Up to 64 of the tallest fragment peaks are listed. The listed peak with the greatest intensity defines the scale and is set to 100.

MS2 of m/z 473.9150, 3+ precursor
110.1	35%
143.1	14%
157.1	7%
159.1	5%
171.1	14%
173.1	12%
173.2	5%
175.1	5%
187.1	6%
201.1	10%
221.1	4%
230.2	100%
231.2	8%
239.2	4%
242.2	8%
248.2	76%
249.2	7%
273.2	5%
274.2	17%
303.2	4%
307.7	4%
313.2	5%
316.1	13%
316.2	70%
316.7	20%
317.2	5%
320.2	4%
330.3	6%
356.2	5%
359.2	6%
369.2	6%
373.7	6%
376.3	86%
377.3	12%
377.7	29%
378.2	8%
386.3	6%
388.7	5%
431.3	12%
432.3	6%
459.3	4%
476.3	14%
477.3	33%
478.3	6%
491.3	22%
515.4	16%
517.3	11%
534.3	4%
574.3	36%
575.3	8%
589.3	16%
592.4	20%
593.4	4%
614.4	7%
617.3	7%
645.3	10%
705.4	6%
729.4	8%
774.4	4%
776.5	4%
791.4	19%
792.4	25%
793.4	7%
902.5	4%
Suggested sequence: (tmt)-NM(ox)TLT(ph)GTK(tmt) (fairly high, 90%); else (tmt)-NM(ox)TLTGT(ph)K(tmt) (very low, 5%)
Same sequence; the site is what is uncertain.
Mods: a TMT 6/10/11-plex tag on the N-terminus, oxidation on M2, phosphorylation on T5 and a TMT 6/10/11-plex tag on K8
Molecular formula: C51[13C]8H105N12[15N]2O21PS
Theoretical neutral mass: 1418.7246 Da
Intensity explained: 34%
Order not fixed by the main ion series: N1-M2
Identified fragments (first sequence):
a1 316.2
y1 376.3
y1 iso1 377.3
y2-H2O 459.3
y2 477.3
y2 iso1 478.3
b2 491.3
y3-NH3 517.3
y3 534.3
b3-H2O 574.3
b3-H2O iso1 575.3
b3 592.4
b3 iso1 593.4
y4-H3PO4 617.3
b4 705.4

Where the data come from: The analysed material came from Mus musculus. Experimental condition: strain: C57BL/6J; material: pancreatic islets. MS2 resolution: low (0.5 m/z tolerance).